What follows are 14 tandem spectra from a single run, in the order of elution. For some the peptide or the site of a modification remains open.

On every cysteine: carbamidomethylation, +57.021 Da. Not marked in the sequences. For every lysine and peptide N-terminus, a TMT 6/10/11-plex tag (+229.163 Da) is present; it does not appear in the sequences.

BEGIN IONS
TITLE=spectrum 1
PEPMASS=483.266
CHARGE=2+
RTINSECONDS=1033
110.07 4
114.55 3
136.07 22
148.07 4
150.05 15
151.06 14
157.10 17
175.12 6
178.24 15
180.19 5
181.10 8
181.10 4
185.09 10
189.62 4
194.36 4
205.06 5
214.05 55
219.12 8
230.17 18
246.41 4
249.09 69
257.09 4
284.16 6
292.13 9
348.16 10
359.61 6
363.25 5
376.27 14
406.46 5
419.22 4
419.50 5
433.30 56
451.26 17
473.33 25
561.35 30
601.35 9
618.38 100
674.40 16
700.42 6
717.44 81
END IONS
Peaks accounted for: no assignments
First choice: no peptide assigned

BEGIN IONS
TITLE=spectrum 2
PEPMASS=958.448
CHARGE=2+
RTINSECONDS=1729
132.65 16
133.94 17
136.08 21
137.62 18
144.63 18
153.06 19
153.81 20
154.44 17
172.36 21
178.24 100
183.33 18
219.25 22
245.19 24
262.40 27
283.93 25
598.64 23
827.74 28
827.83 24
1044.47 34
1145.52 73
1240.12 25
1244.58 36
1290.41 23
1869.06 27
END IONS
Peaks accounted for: no assignments
First choice: not identified

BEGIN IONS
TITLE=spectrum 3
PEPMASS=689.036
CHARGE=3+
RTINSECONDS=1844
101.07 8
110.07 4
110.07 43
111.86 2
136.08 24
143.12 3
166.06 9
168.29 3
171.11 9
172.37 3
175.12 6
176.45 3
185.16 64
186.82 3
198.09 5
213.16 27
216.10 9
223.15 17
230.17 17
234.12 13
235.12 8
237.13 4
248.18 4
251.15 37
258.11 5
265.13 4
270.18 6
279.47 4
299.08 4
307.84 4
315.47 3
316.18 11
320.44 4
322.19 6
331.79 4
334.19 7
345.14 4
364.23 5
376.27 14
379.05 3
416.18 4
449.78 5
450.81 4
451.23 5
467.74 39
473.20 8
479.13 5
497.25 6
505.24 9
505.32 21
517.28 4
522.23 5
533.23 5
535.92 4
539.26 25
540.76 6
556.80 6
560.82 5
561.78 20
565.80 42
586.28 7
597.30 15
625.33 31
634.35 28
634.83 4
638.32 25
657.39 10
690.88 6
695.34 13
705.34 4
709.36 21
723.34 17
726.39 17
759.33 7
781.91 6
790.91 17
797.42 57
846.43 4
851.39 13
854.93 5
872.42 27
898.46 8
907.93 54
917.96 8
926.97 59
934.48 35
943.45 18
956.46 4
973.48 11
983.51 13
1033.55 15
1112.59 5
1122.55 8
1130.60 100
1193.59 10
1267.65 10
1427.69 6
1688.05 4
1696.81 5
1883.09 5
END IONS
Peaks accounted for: no assignments
First choice: no peptide assigned

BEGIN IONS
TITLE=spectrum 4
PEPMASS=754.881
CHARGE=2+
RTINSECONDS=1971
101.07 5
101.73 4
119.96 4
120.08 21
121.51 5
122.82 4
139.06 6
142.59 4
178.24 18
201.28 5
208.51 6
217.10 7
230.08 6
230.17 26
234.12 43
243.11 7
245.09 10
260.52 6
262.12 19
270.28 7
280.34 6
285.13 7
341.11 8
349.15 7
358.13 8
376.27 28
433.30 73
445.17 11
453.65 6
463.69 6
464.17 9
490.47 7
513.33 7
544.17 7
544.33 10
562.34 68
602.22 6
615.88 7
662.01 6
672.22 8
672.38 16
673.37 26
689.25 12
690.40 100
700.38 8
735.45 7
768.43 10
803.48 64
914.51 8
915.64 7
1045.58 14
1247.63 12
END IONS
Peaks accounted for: no assignments
First choice: unidentified

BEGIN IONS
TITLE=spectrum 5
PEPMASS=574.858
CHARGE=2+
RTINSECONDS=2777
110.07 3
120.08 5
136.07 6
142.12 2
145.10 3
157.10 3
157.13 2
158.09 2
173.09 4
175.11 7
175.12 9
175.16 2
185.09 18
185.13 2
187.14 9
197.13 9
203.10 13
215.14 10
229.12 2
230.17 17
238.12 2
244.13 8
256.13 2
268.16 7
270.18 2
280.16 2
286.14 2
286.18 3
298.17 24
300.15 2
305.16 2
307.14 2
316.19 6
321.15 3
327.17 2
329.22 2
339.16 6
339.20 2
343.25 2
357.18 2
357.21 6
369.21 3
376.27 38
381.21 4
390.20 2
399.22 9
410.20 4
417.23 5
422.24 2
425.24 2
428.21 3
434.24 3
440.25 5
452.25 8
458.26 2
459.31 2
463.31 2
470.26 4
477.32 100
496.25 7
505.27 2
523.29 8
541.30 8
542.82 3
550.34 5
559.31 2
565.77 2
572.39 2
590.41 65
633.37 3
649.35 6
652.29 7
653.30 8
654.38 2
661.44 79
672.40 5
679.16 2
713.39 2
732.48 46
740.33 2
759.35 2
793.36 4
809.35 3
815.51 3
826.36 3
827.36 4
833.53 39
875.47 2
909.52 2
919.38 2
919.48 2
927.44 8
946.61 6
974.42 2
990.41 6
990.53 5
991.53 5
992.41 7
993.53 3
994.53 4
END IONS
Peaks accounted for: no assignments
First choice: unknown

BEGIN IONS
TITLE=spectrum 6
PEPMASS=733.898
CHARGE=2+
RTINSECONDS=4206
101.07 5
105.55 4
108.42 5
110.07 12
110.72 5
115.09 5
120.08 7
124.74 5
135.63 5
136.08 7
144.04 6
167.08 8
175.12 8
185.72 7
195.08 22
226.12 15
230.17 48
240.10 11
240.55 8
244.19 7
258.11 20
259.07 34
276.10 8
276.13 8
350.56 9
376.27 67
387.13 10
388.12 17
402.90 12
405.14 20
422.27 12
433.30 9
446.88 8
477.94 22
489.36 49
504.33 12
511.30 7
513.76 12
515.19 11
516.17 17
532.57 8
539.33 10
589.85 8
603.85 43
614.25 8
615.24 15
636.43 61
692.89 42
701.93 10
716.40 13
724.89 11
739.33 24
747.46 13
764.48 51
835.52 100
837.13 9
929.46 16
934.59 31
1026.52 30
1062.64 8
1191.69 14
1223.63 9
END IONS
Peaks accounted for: no assignments
First choice: no confident match

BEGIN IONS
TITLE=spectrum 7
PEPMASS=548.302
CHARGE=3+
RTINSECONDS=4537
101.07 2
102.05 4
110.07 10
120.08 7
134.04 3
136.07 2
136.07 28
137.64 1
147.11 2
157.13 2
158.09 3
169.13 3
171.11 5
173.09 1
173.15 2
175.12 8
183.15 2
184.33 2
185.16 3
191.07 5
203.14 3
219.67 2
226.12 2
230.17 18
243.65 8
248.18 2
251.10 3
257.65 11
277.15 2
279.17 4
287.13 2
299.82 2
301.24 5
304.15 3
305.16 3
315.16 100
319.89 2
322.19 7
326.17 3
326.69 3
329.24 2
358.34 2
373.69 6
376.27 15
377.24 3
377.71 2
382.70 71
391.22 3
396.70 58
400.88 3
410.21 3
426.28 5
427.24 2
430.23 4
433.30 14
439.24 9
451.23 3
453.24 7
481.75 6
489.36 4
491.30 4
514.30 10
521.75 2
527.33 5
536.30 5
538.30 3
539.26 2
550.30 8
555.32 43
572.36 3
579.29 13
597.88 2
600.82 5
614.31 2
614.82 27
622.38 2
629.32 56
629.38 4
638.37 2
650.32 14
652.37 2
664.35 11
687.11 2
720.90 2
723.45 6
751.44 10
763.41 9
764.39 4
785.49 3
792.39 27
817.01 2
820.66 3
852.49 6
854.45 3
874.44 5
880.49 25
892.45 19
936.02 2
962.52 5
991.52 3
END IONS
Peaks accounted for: no assignments
First choice: none found

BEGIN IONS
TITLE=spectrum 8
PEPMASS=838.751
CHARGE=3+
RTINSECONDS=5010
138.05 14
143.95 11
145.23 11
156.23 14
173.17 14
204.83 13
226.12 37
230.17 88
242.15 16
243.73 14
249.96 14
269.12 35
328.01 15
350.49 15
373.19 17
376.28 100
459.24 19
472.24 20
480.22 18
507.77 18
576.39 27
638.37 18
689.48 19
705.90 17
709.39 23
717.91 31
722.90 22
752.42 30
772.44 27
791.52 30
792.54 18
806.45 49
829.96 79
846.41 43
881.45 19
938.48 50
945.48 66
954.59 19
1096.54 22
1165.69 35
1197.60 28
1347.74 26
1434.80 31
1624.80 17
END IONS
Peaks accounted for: no assignments
First choice: no peptide assigned

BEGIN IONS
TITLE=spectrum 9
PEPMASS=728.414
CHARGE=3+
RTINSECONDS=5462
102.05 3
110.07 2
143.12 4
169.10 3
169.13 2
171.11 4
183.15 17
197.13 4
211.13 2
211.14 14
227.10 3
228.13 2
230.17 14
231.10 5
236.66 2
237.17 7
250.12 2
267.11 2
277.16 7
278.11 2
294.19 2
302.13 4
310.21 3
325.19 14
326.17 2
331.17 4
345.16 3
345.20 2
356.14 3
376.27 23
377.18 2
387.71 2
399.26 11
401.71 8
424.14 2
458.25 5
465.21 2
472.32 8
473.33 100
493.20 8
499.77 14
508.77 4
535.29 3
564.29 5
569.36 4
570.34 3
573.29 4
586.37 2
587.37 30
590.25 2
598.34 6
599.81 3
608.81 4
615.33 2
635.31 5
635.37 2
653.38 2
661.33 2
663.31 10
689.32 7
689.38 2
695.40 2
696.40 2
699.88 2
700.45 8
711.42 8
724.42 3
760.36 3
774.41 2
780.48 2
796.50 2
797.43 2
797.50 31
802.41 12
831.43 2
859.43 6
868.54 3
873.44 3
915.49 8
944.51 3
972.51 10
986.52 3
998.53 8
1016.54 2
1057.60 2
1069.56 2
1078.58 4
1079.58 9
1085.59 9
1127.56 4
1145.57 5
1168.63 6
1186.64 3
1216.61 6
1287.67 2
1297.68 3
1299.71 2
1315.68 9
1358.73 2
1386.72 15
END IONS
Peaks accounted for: no assignments
First choice: unassigned

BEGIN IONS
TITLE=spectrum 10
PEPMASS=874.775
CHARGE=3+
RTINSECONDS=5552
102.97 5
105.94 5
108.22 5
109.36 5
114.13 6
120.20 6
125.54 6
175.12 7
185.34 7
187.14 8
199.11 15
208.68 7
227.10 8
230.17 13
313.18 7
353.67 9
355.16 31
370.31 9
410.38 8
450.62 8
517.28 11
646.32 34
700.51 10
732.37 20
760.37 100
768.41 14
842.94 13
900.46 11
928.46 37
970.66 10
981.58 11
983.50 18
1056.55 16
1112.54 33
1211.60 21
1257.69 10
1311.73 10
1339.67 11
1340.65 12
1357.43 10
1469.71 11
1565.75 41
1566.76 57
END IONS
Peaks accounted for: no assignments
First choice: no confident match

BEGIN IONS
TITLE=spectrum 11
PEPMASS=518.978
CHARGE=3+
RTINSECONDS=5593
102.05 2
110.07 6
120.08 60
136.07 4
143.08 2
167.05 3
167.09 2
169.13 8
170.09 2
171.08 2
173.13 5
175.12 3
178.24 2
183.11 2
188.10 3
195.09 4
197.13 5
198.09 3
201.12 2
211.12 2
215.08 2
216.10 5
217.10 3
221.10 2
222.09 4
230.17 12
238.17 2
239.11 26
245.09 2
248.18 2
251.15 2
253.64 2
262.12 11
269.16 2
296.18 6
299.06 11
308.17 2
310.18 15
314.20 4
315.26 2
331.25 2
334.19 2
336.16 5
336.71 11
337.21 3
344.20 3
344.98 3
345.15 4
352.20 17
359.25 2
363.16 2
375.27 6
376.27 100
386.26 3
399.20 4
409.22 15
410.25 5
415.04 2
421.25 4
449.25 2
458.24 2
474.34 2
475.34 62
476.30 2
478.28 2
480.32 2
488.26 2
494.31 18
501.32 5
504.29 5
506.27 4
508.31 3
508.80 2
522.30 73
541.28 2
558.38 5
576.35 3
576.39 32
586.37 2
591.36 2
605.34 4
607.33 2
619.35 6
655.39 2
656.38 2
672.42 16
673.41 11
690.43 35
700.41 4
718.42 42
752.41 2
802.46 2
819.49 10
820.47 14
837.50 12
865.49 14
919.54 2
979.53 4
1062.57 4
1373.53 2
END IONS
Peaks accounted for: no assignments
First choice: unidentified

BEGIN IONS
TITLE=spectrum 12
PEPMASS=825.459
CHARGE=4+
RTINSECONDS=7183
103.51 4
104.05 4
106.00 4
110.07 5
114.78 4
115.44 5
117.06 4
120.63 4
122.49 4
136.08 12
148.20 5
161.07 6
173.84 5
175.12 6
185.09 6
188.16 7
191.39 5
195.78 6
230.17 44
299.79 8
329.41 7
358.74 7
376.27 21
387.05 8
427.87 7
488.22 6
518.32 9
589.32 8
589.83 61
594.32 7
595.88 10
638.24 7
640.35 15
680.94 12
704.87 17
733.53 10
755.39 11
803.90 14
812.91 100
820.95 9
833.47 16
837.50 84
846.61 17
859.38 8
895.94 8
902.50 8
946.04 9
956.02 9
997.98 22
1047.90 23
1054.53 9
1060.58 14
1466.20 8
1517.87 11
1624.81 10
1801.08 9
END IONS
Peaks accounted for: no assignments
First choice: no peptide assigned

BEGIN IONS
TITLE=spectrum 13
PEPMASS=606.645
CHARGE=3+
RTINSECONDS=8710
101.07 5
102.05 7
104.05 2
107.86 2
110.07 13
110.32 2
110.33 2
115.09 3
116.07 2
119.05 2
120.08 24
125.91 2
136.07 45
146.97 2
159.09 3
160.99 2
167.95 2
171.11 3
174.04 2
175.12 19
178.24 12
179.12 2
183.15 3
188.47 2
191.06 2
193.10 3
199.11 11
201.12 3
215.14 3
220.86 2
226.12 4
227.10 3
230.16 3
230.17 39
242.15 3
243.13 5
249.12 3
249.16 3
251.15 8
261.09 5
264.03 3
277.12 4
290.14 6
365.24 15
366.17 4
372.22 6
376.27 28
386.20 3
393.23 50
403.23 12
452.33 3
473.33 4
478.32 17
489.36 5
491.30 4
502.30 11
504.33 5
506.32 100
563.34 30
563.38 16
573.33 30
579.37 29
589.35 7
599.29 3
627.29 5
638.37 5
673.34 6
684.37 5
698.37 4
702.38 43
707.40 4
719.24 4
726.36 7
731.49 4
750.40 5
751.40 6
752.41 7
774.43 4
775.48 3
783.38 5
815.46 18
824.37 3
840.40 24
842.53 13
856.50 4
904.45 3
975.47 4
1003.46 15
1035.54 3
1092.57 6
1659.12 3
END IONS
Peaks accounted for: no assignments
First choice: no peptide assigned

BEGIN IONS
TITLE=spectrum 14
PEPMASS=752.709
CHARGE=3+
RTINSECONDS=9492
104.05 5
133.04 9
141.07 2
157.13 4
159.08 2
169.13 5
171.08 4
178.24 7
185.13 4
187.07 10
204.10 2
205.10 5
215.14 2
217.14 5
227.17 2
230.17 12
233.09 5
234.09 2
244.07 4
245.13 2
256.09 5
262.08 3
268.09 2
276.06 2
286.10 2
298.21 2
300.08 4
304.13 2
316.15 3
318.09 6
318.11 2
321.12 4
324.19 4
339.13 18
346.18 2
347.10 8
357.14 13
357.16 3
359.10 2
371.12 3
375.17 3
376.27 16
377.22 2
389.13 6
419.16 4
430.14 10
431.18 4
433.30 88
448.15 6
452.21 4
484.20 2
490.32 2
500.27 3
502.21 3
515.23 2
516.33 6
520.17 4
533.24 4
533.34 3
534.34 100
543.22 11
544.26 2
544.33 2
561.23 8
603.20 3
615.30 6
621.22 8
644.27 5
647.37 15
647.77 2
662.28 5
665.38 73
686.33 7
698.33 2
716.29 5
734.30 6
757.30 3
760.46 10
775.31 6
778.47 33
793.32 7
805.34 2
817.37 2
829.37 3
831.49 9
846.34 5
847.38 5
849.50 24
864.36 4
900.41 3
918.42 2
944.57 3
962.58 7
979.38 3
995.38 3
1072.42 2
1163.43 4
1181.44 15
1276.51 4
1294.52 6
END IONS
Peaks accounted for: no assignments
First choice: no confident match

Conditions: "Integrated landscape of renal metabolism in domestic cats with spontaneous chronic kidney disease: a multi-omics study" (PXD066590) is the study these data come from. Species sampled: Felis catus. The protease used was trypsin. Analysis was carried out on Orbitrap Fusion Lumos.